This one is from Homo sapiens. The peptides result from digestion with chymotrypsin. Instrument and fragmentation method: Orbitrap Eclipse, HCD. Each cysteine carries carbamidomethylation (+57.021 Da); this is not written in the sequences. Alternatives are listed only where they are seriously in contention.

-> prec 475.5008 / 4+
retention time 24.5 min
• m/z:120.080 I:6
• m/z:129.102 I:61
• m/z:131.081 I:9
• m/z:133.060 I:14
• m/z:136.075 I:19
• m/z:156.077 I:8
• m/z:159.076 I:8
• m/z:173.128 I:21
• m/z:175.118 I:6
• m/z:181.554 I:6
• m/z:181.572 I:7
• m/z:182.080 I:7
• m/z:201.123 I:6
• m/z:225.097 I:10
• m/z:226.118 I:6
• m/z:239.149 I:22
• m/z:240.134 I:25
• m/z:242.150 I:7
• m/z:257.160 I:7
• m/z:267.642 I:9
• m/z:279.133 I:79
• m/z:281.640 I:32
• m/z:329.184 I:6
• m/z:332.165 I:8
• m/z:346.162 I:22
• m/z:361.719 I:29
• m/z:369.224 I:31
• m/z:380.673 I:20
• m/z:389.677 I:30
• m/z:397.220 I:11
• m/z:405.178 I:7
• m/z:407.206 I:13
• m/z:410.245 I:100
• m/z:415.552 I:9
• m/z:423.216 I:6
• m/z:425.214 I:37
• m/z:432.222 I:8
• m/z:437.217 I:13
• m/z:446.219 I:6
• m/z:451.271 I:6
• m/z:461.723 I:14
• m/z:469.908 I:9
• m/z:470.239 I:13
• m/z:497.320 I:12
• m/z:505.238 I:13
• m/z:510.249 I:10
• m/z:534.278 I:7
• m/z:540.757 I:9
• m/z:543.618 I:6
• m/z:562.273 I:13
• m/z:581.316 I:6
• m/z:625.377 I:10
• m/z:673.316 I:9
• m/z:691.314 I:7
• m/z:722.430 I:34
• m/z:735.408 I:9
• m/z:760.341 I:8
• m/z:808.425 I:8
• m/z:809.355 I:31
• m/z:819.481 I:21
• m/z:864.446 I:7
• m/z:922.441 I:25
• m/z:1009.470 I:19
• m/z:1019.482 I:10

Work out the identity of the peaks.
131.081 → a2
159.076 → b2
175.118 → y1
329.184 → b4
361.719 → y6++
369.224 → y3
410.245 → y7++
497.320 → y4
540.757 → b10++
625.377 → y5
722.430 → y6
819.481 → y7

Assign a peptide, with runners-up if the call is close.
ASLGDRLHDDPPQKPPR (confidence 99%)